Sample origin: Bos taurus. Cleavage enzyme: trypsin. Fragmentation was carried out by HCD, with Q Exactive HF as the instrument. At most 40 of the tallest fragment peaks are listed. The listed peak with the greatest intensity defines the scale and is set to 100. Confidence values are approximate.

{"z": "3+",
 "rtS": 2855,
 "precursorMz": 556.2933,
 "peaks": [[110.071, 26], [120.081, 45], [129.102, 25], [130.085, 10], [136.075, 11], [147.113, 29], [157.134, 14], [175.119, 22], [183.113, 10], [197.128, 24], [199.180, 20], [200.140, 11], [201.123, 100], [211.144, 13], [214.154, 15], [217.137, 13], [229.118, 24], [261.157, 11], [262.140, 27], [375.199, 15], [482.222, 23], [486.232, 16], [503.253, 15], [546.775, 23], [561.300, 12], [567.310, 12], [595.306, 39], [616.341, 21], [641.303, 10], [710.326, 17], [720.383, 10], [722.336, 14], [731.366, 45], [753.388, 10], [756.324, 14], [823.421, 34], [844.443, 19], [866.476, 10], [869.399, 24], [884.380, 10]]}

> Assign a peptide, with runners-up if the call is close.
DLPPDTALLDLQNNK [almost certain, 99%]

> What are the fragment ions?
147.113 y1, 261.157 y2, 375.199 y3, 503.253 y4, 616.341 y5, 731.366 y6, 844.443 y7, 229.118 b2, 710.326 b7, 823.421 b8, 129.102 y1-H2O, 130.085 y1-NH3, 486.232 y4-NH3, 201.123 a2, 211.144 internal LP, 482.222 internal PPDTA, 595.306 internal PPDTAL

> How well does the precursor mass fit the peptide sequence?
By calculation the m/z is 556.2931, which means an error of +0.4 ppm.